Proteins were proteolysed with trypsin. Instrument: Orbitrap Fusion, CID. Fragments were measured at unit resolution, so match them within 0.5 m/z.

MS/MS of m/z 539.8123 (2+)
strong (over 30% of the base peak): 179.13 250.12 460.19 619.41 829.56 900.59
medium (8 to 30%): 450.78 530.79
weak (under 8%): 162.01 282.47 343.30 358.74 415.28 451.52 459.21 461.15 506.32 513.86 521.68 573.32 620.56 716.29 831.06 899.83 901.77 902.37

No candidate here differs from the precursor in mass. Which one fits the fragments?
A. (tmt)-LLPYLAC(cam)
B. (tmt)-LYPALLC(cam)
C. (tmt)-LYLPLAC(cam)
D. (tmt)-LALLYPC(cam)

Answer: C

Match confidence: confident
Ion assignments:
y1 179.13
y2 250.12
y4 460.19
y5 573.32
b1 343.30
b2 506.32
b3 619.41
b5 829.56
b6 900.59
y1-NH3 162.01
parent-H2O++ 530.79
y4 M+1 461.15
b3 M+1 620.56
b6 M+1 901.77